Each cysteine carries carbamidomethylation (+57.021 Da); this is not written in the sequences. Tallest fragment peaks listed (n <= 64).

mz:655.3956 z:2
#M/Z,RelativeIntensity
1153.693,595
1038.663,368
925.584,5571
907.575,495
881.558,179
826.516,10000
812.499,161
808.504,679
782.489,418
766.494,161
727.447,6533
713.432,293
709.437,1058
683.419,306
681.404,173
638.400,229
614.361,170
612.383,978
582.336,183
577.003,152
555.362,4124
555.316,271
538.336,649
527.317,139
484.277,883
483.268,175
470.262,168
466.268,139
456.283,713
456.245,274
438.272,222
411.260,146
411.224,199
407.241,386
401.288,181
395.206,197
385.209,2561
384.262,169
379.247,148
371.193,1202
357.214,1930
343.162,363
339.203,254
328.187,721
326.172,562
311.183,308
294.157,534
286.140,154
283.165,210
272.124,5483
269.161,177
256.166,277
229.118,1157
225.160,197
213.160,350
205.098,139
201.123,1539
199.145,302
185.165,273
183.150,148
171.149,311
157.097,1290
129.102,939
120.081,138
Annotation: {"y3": 401.288, "y5": 555.362, "y7": 727.447, "y8": 826.516, "y9": 925.584, "y10": 1038.663, "y11": 1153.693, "b2": 157.097, "b3": 272.124, "b4": 385.209, "b5": 484.277, "y3-NH3": 384.262, "y5-NH3": 538.336, "y6-H2O": 638.400, "y7-H2O": 709.437, "y8-H2O": 808.504, "y9-H2O": 907.575, "b5-H2O": 466.268, "a2": 129.102, "a4": 357.214, "a5": 456.283, "int VV-CO": 171.149, "int IV-CO": 185.165, "int VV": 199.145, "int DI-CO": 201.123, "int IV": 213.160, "int DI": 229.118, "int PGR": 311.183, "int VDI": 328.187}
Sequence: GVDIVVATPGRLL (confidence 99%)
Molecular formula: C59H104N16O17; Theoretical neutral mass: 1308.7765 Da; Explained intensity: 83%; Bonds covered: 7 of 12; Precursor neutral mass: 1308.777 Da

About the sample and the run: Species sampled: Caenorhabditis elegans. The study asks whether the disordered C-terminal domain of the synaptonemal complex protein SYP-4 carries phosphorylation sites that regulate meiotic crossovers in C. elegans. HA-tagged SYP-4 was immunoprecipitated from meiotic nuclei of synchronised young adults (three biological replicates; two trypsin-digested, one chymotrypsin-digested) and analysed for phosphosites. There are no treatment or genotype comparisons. Conditions of this sample: strain: syp-4::ha(ie29); gfp::cosa-1(meIs8); genotype: HA-tagged SYP-4, GFP-tagged COSA-1; material: meiotic nuclei from germline; time: young adult (48 hours after L1); medium: peptone-enriched nematode growth medium with E. coli OP50; treatment: bait: anti-HA antibody (SYP-4::HA); extract: anti-HA immunoprecipitation, in-gel digestion. Digestion was done with chymotrypsin.